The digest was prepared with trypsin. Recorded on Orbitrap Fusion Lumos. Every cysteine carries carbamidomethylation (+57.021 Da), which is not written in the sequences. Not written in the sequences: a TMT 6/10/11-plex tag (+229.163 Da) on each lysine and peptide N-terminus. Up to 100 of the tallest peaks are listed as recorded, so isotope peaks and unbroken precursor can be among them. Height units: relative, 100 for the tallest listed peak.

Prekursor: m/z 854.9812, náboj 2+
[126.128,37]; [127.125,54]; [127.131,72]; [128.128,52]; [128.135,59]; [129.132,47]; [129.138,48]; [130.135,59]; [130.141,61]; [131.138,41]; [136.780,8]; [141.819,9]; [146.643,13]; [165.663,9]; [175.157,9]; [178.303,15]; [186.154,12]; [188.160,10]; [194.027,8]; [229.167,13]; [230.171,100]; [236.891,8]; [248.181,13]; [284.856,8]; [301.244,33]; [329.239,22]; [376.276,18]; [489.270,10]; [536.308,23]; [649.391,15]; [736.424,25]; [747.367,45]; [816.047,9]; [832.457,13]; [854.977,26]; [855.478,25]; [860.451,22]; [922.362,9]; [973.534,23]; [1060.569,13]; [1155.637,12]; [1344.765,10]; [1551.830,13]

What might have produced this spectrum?
VCGSNLLSICK, confident

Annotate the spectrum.
126.13 reporter; 127.13 reporter; 127.13 reporter; 128.13 reporter; 128.14 reporter; 129.13 reporter; 129.14 reporter; 130.14 reporter; 130.14 reporter; 131.14 reporter; 230.17 cleaved tag; 301.24 a1; 329.24 b1; 376.28 y1; 489.27 b2; 536.31 y2; 649.39 y3; 736.42 y4; 747.37 b5; 832.46 a6; 854.98 p++; 855.48 p++ isotope; 860.45 b6; 973.53 b7; 1060.57 b8; 1155.64 b9-H2O

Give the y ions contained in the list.
y1, y2, y3 and y4.